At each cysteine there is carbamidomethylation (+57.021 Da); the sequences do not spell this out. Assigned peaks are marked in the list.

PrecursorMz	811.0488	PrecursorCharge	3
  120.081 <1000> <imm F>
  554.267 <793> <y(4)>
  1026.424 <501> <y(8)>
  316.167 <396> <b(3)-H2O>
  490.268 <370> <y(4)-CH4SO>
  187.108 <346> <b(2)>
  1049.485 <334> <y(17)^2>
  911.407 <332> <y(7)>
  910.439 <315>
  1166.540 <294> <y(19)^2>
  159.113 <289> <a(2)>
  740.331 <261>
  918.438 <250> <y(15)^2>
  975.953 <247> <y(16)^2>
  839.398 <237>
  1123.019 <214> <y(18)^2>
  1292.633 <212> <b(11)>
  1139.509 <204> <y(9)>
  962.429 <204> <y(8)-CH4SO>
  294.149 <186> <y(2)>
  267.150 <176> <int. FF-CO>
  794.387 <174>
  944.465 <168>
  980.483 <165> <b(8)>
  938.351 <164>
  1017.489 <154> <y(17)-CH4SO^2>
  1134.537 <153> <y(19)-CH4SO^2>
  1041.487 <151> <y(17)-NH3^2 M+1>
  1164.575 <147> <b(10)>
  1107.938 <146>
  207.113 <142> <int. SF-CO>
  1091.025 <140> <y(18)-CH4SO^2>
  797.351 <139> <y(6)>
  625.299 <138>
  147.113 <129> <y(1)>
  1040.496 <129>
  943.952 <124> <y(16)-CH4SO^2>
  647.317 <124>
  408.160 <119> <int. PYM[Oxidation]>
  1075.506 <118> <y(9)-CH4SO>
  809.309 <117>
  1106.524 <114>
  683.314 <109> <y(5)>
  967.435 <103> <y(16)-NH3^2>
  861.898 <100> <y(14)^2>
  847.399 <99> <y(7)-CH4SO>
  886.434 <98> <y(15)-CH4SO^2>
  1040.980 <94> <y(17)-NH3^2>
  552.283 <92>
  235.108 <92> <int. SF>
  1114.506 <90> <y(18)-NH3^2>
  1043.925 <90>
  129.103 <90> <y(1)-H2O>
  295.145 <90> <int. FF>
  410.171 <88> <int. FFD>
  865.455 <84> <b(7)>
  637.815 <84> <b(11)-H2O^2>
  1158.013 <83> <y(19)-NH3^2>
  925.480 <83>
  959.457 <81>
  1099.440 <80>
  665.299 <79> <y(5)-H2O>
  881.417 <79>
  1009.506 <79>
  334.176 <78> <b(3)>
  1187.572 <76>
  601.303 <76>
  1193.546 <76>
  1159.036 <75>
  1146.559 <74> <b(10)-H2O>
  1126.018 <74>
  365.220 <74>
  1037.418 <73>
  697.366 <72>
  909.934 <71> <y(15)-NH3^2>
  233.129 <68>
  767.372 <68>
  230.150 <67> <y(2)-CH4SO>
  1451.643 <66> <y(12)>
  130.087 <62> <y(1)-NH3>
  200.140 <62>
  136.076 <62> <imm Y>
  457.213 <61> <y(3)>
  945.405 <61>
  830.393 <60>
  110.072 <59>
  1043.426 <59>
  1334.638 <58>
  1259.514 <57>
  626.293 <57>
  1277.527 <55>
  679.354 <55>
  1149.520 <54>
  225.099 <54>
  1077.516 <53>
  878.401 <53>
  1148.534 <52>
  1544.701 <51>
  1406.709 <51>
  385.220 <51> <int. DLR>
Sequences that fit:
* VSFFDLRDPSQIDNNEPYM[Oxidation]K (confidence 99%)
Modified residues: oxidation on M19
Chemical formula: C107H159N27O36S
Intensity explained: 70%
Backbone bonds with an ion: 18 of 19
Species: Homo sapiens

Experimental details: In terms of species, the sample is from Homo sapiens. Frag. method: HCD.